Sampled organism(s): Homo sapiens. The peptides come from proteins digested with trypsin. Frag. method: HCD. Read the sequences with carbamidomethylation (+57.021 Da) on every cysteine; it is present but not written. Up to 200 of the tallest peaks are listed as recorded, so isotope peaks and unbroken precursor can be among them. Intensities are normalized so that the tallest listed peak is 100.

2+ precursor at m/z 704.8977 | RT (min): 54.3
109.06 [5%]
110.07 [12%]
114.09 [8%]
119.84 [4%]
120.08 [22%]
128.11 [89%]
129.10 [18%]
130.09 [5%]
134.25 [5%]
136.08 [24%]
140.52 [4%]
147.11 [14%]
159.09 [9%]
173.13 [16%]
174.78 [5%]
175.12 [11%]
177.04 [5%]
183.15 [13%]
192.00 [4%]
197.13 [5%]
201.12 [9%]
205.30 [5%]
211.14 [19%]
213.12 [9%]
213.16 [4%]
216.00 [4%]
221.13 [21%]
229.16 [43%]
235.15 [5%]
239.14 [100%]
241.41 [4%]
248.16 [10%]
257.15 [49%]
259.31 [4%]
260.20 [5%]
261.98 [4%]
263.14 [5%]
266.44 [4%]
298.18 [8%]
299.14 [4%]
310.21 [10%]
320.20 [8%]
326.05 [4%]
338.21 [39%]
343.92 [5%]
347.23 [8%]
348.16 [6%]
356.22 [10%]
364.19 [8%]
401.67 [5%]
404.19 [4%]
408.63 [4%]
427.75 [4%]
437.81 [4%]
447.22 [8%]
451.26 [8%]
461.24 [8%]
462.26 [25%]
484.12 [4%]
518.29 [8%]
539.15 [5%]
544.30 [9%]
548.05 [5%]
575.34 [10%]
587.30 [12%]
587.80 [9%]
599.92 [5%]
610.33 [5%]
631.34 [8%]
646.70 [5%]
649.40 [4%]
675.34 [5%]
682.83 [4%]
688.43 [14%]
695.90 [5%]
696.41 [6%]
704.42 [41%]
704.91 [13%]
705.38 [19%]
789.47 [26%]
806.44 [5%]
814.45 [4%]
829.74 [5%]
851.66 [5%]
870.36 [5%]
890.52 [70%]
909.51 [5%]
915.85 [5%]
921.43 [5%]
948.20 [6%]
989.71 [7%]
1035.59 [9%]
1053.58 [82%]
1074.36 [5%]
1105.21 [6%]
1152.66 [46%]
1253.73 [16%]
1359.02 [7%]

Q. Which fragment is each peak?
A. 147.11 y1 | 248.16 y2 | 347.23 y3 | 462.26 y4 | 575.34 y5 | 688.43 y6 | 789.47 y7 | 890.52 y8 | 1053.58 y9 | 1152.66 y10 | 257.15 b2 | 356.22 b3 | 129.10 y1-H2O | 130.09 y1-NH3 | 1035.59 y9-H2O | 518.29 y9-H2O 2+ | 239.14 b2-H2O | 338.21 b3-H2O | 128.11 a1 | 229.16 a2 | 695.90 prec-H2O 2+ | 173.13 int TV-CO | 201.12 int TV | 235.15 int VY-CO | 263.14 int VY | 364.19 int TVY | 136.08 imm. Y | 696.41 prec-H2O 2+ M+1

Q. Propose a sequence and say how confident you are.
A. [Acetyl]-LTVYTTLIDVTK [almost certain, 99%]

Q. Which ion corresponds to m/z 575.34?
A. The peak at m/z 575.34 is assigned to y5, which represents the last 5 residues (IDVTK), charge 1+.

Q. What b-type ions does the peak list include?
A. b2 and b3.

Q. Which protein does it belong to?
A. Acid ceramidase (ASAH1, Q13510), residues 367 to 378.

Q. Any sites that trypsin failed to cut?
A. There are none.